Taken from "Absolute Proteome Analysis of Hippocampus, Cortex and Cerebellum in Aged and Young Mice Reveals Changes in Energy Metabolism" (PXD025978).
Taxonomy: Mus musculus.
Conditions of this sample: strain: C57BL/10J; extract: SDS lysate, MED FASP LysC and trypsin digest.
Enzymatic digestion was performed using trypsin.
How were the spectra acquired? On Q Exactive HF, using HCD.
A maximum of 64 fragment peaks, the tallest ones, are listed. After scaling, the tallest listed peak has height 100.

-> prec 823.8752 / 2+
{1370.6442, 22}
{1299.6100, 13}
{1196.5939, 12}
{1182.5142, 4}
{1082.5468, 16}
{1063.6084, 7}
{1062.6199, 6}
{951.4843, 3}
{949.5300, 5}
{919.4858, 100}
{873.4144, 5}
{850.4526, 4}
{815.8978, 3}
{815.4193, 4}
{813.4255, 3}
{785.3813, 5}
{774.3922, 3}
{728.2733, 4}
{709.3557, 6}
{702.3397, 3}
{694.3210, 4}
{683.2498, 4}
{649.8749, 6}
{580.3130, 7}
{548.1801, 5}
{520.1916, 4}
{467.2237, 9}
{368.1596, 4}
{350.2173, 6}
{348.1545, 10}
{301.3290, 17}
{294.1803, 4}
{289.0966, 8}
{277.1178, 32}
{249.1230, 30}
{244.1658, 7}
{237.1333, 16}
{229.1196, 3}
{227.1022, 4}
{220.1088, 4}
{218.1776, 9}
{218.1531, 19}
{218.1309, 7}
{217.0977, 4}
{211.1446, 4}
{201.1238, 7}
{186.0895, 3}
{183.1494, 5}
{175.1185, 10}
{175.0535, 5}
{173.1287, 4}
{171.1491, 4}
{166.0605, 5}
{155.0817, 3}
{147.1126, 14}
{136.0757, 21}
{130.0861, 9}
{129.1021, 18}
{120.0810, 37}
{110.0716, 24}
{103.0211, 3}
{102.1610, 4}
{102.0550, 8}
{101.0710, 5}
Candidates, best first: {"FEACNYPLELYER": "90%"}
PTMs: none; Monoisotopic mass: 1645.7446 Da; Error: -5.3 ppm; Intensity explained: 57%; Protein match: Protein kinase C gamma type (Prkcg, P63318); Location: 302-314; Measured neutral mass: 1645.736 Da; Stretches of unproven order: F1-E2, P7-L8, Y11-E12
What each peak is: imm. E 102.06, imm. F 120.08, imm. Y 136.08, int AC 175.05, y1 175.12, int PL-CO 183.15, int PL 211.14, a2 249.12, b2 277.12, int ACN 289.10, b3 348.15, y3 467.22, b5-NH3 548.18, y4 580.31, y5 709.36, b6 728.27, y7 919.49, y8 1082.55, y9 1196.59, y10 1299.61, y11 1370.64